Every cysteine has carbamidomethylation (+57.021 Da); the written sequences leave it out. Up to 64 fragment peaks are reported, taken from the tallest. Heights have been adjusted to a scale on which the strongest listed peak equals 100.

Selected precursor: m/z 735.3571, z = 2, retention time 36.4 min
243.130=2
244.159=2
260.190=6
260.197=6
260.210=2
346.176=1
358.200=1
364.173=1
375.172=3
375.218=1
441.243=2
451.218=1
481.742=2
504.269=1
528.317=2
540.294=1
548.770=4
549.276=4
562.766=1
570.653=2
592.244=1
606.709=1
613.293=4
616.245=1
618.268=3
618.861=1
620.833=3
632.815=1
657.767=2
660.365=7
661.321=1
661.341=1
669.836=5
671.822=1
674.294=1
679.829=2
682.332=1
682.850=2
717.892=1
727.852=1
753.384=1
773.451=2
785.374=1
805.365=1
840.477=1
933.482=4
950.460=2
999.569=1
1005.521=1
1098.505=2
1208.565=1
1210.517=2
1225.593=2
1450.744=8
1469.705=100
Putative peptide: MLEYCIREDLK (prob. 0.99)
Modifications: only the fixed ones
Chemical formula: C63H104N16O20S2
Calculated monoisotopic mass: 1468.7054 Da
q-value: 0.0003
Stretches of unproven order: L10-K11
Peak assignments:
260.197  y2
346.176  a3
358.200  y3-NH3
375.218  y3
504.269  y4
548.770  y8 2+
549.276  y8 2+ 13C
613.293  y9 2+
660.365  y5
661.321  y10-NH3 2+
669.836  y10 2+
773.451  y6
933.482  y7
1208.565  y9-NH3
1210.517  b9
1225.593  y9
1469.705  parent

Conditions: Digestion protease: trypsin.